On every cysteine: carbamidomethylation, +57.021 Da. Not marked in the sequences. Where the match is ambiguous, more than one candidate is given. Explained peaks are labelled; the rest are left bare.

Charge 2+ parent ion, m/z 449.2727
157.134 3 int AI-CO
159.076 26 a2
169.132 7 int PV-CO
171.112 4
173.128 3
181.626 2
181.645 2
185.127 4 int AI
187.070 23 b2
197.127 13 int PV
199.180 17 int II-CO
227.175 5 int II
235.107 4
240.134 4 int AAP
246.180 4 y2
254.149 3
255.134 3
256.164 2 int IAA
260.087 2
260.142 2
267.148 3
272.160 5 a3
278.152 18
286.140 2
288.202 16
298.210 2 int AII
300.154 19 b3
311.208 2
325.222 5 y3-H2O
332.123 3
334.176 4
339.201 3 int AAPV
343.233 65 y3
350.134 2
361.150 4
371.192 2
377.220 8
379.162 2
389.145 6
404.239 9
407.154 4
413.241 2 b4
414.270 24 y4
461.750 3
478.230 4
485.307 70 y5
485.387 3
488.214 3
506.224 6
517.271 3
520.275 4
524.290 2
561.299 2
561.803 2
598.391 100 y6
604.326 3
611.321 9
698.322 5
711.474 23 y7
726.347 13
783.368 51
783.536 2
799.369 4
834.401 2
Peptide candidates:
#1 DAIIAAPVK	99%
Precursor error: -2.5 ppm
Intensity explained: 64%
Backbone bonds with an ion: 6 of 8
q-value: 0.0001
Source protein: High mobility group protein 1 (HMO1, Q03973)
Position in protein: 85-93
Observed mass: 896.531 Da
Residues the ladder does not order: D1-A2, V8-K9
Likely co-fragmented peptide: LGDSFVMK, 2+, precursor 448.73. Ions: 171.112 b2, 278.152 y2, 286.140 b3, 377.220 y3, 524.290 y4, 611.321 y5, 726.347 y6, 783.368 y7

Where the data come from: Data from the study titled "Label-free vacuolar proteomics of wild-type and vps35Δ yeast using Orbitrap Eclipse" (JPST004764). organism=Saccharomyces cerevisiae. Sample details: strain: BY4741; material: isolated vacuoles; genotype: vps35 deletion; time: stationary phase. Proteins were proteolysed with trypsin. Precursors were fragmented using HCD; instrument: Orbitrap Eclipse.